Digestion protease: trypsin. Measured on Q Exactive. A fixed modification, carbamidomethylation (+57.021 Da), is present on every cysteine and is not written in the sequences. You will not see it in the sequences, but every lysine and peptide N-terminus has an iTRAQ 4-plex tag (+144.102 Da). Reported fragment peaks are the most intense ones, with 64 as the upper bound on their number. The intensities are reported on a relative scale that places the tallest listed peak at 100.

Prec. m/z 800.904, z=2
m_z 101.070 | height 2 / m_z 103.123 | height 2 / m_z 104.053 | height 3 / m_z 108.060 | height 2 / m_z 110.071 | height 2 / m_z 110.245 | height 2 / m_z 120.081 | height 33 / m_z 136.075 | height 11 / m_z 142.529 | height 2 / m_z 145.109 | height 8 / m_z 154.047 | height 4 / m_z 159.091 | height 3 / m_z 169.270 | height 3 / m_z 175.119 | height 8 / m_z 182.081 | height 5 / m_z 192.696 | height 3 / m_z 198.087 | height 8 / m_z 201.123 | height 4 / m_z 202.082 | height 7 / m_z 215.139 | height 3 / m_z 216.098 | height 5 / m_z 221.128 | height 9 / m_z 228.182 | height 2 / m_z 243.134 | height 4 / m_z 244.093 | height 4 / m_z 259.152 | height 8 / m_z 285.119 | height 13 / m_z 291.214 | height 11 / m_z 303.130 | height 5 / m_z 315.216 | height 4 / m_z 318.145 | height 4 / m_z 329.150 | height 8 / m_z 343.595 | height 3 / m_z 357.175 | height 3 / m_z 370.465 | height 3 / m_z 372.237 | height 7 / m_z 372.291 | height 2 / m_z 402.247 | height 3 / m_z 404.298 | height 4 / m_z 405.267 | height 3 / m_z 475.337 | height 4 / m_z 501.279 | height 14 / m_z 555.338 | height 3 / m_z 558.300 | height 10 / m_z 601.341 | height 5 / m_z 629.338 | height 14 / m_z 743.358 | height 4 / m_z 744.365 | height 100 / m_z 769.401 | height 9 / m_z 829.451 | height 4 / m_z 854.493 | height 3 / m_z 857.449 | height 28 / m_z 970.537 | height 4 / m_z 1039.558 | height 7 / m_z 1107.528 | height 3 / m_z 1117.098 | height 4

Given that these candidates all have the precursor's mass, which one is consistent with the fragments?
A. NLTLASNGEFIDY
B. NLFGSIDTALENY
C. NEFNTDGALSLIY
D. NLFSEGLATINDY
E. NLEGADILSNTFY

E fits best. Matches among the b and y ions: 3 for A, 3 for B, 2 for C, 3 for D and 10 for E.

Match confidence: secure
Matched peaks:
mz,ion
120.081,Imm-F
136.075,Imm-Y
145.109,whole tag
182.081,y1
198.087,NT-H2O internal
201.123,LS internal
202.082,SN internal
215.139,LE-CO internal
216.098,NT internal
243.134,LE internal
244.093,GAD internal
259.152,b1
285.119,SNT-H2O internal
303.130,SNT internal
329.150,y2
357.175,GADI internal
372.237,b2
501.279,b3
558.300,b4
601.341,a5
629.338,b5
744.365,b6
829.451,a7
857.449,b7
970.537,b8
1039.558,b9-H2O